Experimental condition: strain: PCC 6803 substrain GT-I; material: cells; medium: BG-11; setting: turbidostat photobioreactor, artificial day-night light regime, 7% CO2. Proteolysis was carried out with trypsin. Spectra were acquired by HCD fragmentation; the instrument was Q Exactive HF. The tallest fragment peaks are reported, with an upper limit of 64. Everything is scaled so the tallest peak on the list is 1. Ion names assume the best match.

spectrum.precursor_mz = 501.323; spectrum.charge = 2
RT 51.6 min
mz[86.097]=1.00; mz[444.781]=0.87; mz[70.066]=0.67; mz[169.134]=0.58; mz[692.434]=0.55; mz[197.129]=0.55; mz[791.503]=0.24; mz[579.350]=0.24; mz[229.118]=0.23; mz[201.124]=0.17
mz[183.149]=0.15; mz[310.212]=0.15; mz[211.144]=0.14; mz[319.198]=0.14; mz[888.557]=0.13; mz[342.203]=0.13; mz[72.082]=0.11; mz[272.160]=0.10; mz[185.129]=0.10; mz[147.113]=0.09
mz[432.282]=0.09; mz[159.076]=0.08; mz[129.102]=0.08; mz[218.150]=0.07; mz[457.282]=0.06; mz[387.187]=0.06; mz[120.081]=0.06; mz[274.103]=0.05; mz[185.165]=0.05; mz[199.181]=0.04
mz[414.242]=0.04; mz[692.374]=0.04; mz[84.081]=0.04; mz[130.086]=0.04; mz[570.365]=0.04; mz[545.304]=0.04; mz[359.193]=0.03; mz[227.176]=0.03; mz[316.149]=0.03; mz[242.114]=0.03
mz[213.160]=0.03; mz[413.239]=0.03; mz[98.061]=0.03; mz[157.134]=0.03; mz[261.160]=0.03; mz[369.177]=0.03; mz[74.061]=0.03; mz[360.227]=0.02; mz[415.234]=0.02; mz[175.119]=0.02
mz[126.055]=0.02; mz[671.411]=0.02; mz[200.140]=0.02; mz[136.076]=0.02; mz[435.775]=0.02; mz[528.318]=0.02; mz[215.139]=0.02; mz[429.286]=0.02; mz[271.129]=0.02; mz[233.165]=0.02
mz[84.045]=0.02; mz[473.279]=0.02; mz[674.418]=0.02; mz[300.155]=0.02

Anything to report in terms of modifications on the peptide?
The answer is no.

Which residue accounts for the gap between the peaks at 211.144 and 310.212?
A gap of 99.068 fits valine (V), residue mass 99.068.

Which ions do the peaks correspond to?
imm L/I: 86.10
y8^2+: 444.78
imm P: 70.07
int(PV-CO): 169.13
y6: 692.43
int(PV): 197.13
y7: 791.50
y5: 579.35
y2-NH3: 201.12
a2: 183.15
b3: 310.21
b2: 211.14
y3: 319.20
y8: 888.56
imm V: 72.08
y1: 147.11
y4: 432.28
y1-H2O: 129.10
y2: 218.15
int(PVIF): 457.28
imm F: 120.08
int(VI-CO): 185.17
imm K-NH3: 84.08
y1-NH3: 130.09
b5: 570.37
int(VI): 213.16
int(IF): 261.16
imm T: 74.06
int(VIF): 360.23
int(PVIFLT): 671.41
y2-H2O: 200.14
y8-H2O^2+: 435.78
int(LT): 215.14
int(IF-CO): 233.17
y6-H2O: 674.42

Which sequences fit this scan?
IPVIFLTAK
Conf.: confident
Alternatives: nothing close

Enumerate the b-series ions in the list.
b2, b3 and b5.

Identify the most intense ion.
The peak at m/z 86.097 comes from imm L/I, that is, the immonium ion of leucine or isoleucine.